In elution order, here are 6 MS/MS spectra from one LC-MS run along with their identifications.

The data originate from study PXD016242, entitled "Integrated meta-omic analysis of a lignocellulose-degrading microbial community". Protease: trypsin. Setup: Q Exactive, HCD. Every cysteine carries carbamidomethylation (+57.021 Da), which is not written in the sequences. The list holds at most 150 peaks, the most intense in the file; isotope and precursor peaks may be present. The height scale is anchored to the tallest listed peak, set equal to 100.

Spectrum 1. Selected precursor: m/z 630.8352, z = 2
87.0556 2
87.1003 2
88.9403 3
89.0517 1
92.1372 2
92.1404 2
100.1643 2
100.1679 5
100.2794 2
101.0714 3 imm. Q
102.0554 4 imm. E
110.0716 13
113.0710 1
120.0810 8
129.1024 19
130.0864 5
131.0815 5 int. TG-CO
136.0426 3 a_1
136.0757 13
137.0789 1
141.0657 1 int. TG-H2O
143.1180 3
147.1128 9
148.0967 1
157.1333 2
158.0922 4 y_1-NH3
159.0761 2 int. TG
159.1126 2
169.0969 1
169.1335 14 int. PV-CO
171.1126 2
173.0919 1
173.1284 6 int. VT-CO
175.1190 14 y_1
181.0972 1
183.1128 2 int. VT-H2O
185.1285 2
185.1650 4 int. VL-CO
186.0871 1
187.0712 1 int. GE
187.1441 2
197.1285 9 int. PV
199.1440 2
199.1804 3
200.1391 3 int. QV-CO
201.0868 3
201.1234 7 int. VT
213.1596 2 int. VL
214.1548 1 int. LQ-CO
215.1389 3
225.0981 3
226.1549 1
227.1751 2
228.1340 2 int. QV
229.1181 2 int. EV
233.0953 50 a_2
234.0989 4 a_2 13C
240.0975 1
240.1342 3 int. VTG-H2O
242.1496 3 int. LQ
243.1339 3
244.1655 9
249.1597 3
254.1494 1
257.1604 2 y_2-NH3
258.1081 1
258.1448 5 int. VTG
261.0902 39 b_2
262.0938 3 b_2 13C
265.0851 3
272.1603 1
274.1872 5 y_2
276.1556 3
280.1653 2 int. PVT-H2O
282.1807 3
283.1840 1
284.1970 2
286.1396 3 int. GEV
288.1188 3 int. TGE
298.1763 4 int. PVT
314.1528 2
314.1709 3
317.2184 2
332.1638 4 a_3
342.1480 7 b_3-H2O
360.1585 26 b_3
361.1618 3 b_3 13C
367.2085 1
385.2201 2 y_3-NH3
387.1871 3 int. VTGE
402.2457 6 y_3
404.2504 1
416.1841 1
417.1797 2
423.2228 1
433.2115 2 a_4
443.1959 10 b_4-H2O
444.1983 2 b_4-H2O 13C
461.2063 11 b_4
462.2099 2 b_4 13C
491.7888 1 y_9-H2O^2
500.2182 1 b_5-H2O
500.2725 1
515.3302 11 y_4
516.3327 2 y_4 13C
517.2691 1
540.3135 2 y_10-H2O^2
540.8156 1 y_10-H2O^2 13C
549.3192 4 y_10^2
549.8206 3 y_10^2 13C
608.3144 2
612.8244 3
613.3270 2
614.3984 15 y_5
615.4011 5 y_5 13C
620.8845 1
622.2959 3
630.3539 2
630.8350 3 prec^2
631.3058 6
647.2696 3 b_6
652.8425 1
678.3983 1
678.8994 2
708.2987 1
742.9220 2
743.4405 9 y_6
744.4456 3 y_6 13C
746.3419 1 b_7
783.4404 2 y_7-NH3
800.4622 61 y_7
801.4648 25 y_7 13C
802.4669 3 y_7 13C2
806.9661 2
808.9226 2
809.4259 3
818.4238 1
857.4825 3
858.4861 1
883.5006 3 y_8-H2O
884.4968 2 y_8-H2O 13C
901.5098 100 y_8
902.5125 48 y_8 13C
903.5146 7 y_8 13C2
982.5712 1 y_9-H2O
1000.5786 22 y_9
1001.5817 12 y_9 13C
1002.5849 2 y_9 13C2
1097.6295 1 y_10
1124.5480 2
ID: M(+31.99)PVTGEVLQVR
Estimated probability: 90%
Next best: none
Modified residues: dioxidation on M1

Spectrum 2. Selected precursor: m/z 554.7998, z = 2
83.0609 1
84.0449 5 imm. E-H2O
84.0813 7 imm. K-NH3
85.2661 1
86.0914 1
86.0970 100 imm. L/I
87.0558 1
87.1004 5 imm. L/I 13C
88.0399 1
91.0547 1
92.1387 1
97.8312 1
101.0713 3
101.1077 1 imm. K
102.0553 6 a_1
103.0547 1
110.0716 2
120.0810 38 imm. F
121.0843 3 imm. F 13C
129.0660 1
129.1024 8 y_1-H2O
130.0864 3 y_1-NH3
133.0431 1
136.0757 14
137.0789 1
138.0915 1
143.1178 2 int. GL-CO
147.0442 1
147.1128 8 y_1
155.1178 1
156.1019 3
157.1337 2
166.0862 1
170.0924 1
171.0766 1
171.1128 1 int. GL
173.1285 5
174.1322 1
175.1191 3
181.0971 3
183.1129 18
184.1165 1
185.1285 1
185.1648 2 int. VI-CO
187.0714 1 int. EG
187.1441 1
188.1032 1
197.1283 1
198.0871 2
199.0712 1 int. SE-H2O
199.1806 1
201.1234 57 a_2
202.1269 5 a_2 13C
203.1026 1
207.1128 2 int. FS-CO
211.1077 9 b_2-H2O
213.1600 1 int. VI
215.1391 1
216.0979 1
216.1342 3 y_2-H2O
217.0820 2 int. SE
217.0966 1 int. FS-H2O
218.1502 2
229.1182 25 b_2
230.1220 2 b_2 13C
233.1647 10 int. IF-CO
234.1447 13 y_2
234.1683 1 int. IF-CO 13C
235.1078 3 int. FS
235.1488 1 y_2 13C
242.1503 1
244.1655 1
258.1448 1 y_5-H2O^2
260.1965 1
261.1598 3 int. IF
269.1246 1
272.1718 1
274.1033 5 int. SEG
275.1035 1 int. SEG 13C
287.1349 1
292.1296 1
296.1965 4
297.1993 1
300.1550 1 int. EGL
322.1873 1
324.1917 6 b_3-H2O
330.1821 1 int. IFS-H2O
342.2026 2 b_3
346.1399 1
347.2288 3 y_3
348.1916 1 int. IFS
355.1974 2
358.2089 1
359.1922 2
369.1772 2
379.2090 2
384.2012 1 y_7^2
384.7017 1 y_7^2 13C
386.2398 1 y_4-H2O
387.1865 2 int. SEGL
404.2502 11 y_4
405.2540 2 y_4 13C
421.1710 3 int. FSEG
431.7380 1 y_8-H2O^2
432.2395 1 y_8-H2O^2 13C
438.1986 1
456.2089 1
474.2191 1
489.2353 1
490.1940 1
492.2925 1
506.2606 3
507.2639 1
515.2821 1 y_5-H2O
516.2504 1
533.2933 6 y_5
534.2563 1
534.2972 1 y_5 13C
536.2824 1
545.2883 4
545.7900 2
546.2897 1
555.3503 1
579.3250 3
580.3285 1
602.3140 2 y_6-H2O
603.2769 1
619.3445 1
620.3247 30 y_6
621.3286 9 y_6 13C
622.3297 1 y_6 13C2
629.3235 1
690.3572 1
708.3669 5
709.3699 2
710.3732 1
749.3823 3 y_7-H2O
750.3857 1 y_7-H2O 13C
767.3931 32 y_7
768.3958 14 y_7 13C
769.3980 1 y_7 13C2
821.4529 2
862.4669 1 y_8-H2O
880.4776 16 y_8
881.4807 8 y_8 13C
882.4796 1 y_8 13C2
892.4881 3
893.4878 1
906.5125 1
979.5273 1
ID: EVIFSEGLSK
Estimated probability: 99%
Next best: none
Modified residues: none; From protein: Extracellular solute-binding protein family 1 (Cthe_1020, A3DE73); Protein positions: 413-422

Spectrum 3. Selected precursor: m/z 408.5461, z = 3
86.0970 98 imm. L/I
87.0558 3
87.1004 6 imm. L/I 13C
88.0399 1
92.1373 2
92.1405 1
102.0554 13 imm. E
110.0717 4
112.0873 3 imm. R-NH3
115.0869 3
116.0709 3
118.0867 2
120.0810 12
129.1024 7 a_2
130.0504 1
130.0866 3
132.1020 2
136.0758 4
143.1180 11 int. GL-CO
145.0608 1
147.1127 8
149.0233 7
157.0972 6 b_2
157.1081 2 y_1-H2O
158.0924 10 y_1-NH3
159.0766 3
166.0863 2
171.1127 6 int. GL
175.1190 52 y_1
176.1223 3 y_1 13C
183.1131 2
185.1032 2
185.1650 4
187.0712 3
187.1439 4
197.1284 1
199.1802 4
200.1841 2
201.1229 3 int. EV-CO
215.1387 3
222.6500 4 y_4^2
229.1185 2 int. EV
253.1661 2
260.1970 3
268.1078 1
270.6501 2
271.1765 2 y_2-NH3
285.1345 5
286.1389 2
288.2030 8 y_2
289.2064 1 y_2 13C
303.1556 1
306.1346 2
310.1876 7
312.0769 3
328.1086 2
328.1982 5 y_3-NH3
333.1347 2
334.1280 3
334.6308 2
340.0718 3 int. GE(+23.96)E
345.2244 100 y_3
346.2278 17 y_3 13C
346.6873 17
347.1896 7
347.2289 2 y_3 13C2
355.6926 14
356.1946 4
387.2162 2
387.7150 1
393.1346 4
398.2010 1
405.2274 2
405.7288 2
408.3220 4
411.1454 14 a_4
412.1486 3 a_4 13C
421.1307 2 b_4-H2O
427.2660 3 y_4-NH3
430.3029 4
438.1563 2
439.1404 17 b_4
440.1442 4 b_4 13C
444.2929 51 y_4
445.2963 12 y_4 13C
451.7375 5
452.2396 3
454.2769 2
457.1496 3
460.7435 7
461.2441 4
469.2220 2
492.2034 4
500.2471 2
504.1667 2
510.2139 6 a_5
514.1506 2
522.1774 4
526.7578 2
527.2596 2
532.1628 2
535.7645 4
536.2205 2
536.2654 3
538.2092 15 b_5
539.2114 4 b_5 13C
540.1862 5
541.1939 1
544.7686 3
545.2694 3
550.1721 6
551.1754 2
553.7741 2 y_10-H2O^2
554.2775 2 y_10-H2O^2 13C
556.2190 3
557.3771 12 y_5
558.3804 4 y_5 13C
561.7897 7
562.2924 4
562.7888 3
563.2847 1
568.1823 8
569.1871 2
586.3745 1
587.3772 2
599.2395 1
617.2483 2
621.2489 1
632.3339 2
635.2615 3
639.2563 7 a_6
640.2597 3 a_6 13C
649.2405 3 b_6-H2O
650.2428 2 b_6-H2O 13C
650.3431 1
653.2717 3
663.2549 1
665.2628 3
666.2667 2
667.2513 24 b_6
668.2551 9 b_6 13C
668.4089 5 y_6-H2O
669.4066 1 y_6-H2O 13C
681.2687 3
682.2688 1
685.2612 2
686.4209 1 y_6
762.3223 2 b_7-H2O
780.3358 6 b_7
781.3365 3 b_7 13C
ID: VGEEVEIVGLR plus an aluminium ion in place of three protons (+23.958 Da), site not determined
Estimated probability: 90%
Next best: none
From protein: Elongation factor Tu (tuf, B5Y989); Protein positions: 249-259

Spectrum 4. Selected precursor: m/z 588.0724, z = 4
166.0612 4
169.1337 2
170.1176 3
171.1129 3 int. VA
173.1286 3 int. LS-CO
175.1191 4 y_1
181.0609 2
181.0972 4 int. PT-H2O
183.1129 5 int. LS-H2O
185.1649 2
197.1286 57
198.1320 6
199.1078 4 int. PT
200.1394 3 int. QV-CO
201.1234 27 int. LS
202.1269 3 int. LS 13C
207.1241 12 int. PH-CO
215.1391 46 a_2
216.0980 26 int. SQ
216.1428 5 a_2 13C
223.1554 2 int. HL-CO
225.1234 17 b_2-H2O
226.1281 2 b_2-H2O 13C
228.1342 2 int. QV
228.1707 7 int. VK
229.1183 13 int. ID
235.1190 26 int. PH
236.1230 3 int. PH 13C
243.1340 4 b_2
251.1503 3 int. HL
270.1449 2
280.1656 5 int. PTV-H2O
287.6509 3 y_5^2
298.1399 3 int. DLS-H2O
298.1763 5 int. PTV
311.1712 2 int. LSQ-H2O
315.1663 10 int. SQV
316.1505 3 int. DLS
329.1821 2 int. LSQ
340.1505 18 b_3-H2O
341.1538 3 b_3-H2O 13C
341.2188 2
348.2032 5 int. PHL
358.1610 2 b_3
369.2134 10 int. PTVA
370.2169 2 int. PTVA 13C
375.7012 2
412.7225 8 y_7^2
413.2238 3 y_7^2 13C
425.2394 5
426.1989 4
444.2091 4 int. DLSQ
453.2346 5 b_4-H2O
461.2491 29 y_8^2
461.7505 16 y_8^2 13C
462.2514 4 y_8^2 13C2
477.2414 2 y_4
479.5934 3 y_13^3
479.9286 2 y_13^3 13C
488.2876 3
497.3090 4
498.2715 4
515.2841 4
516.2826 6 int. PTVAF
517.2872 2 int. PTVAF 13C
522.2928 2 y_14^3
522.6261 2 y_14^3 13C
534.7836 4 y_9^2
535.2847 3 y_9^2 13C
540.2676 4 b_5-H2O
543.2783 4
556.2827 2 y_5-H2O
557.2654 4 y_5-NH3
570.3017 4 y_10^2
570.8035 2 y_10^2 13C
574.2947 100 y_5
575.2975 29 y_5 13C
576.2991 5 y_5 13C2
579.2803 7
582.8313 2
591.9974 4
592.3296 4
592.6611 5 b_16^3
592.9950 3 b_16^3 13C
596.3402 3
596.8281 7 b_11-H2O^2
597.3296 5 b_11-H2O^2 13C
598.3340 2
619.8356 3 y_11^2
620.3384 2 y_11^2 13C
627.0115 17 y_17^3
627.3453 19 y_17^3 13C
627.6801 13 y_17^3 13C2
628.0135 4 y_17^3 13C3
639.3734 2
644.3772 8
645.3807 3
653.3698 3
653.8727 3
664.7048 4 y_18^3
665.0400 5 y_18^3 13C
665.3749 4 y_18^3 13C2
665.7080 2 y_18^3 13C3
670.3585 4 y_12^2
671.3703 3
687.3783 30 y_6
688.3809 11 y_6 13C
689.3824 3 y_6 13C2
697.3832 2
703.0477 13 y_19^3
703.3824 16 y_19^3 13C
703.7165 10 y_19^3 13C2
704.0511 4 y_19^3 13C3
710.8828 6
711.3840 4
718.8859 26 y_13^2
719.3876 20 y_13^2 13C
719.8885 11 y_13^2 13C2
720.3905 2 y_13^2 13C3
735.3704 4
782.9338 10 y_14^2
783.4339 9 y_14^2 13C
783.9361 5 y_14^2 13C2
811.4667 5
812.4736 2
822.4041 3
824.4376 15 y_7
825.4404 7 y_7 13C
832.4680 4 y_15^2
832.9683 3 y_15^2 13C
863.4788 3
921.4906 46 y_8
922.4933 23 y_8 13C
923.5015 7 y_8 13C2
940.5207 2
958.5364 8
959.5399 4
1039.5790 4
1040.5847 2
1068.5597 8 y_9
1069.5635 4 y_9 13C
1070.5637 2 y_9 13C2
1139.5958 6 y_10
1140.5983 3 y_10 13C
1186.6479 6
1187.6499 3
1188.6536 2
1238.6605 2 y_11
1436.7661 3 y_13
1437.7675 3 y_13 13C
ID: EIDLSQVKPTVAFPHLPSNTR
Estimated probability: 99%
Next best: none
Modified residues: none; From protein: 3-isopropylmalate dehydratase large subunit (leuC, A3DHI4); Protein positions: 262-282

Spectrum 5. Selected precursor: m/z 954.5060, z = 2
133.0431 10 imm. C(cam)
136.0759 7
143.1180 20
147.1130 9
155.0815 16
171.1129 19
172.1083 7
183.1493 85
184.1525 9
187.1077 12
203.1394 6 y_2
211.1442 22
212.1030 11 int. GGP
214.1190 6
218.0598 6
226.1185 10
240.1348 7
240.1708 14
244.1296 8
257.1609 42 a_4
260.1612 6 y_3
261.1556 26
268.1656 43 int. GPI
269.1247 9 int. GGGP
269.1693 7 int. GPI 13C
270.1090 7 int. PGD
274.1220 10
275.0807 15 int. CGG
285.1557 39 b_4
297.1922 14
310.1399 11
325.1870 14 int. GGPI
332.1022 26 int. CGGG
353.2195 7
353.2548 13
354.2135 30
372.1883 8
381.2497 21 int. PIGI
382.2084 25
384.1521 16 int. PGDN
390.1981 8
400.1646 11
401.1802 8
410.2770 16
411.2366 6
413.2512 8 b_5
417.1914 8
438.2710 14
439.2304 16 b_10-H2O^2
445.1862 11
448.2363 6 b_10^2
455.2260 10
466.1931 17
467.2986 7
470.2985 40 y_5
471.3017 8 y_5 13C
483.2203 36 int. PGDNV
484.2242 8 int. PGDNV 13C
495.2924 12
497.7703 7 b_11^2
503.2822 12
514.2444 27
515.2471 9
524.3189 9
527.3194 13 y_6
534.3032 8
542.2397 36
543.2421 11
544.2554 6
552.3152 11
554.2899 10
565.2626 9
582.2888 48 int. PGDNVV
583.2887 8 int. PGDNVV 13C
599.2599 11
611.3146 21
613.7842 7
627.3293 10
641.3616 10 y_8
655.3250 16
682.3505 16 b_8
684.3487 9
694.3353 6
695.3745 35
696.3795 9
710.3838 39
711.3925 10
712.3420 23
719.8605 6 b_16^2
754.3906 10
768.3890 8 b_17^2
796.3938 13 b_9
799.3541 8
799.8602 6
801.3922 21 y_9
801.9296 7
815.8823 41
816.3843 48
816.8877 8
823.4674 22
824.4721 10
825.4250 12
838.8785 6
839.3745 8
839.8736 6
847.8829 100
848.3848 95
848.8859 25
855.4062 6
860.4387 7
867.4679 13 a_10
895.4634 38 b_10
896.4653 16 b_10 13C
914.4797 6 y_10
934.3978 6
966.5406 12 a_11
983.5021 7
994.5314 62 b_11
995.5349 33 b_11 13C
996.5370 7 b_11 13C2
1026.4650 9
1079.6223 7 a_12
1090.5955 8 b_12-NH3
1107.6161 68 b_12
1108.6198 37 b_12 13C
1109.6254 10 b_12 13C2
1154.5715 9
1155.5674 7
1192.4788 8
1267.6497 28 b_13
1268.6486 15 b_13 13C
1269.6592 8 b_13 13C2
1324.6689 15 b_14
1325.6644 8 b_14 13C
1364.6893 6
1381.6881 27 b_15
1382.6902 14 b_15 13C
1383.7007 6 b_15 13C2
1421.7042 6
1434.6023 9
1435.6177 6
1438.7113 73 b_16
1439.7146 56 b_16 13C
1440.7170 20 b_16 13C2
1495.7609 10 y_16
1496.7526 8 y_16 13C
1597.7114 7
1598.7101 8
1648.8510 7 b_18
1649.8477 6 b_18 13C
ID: GGGIKPGDNVVICGGGPIGIA
Estimated probability: 99%
Next best: none
Modified residues: only the fixed ones; From protein: L-threonine 3-dehydrogenase Tdh (tdh, L7VMY8); Protein positions: 210-230

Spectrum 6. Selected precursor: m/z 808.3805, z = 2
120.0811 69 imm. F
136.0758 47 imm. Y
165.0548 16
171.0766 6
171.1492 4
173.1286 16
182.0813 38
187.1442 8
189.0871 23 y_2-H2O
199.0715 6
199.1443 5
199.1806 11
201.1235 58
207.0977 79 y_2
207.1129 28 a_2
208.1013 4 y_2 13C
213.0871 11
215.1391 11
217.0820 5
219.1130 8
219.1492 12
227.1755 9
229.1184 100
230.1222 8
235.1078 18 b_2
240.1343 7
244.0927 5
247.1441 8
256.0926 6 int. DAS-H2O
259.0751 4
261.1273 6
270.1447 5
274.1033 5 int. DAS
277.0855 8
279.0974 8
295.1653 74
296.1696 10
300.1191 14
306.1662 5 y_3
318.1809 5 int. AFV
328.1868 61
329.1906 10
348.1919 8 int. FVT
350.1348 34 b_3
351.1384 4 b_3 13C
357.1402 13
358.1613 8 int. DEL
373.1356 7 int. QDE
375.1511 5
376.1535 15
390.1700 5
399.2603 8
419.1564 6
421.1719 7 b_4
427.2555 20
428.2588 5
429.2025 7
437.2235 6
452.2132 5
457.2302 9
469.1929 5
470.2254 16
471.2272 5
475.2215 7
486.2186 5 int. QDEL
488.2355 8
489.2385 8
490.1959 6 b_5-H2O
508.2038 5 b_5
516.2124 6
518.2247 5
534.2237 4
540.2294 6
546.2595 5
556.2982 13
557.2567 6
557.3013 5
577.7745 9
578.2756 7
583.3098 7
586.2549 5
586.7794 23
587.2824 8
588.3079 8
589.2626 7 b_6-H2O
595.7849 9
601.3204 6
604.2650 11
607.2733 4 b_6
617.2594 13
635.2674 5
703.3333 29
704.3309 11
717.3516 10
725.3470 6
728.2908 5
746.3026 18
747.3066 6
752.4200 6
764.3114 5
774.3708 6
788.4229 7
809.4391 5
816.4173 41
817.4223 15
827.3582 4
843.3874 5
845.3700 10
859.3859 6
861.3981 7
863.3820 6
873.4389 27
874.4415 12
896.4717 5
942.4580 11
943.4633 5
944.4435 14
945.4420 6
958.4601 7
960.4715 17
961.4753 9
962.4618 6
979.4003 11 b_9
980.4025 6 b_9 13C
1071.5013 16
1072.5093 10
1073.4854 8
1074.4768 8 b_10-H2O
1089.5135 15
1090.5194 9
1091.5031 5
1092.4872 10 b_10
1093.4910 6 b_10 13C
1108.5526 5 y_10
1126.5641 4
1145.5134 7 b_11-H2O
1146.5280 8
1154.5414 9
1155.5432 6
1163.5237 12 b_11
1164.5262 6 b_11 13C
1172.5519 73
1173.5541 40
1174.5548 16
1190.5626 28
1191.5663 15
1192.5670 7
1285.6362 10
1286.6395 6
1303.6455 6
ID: AYDASVQDELAFVTS
Estimated probability: 99%
Next best: none
Modified residues: none; From protein: Homoserine dehydrogenase (Cthe_1376, A3DF79); Protein positions: 370-384